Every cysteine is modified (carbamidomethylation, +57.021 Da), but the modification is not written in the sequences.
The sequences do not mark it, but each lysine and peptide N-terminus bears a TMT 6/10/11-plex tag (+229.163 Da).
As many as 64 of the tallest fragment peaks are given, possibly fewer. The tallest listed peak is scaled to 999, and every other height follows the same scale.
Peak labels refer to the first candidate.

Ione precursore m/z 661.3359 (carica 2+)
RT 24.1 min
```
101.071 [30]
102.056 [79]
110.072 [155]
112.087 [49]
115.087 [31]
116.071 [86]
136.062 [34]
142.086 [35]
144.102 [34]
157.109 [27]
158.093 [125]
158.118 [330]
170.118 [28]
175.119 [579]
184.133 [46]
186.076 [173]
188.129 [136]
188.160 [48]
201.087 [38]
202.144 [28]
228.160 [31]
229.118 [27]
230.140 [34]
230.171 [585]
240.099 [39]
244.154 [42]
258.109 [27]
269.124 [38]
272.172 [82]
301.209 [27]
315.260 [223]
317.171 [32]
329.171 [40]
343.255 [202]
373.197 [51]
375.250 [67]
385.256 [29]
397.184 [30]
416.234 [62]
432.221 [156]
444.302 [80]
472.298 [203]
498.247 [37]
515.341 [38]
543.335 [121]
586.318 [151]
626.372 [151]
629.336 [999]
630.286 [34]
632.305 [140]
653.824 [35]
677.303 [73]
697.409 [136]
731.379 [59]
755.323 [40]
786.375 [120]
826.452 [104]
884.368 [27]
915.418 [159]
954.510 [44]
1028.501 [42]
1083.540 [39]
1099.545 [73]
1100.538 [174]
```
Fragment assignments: 101.071 immonium Q, 102.056 immonium E, 112.087 immonium R-NH3, 157.109 y1-H2O, 158.093 y1-NH3, 175.119 y1, 230.171 whole tag, 315.260 a1, 343.255 b1, 432.221 y3, 444.302 a2, 472.298 b2, 515.341 a3, 543.335 b3, 626.372 b4-CH4SO, 629.336 parent-CH4SO++, 632.305 y5, 697.409 b5-CH4SO, 786.375 y7-CH4SO, 826.452 b6-CH4SO, 915.418 y8-CH4SO, 954.510 b7-CH4SO
Best hit: IEAM(ox)AEQER
P(correct): 99%
Elemental formula: C51[13C]4H93N14[15N]O20S | Calculated monoisotopic mass: 1320.6547 Da | Bonds covered: 6 of 8 | From protein: Nuclear pore complex protein Nup133 (Nup133, Q8R0G9) | Protein positions: 991-999 | Organism: Mus musculus

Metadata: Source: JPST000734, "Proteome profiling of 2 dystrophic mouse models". The analysed material came from Mus musculus. Conditions of this sample: strain: C57BL/6 background; material: tibialis anterior muscle; health: mixed: healthy and Duchenne muscular dystrophy models; time: 16 weeks of age; multiplexed genotypes: wild type, mdx, mdx52 (3 mice each); fraction: IEF fraction 33. Proteolysis was carried out with trypsin. Acquired on Q Exactive with HCD.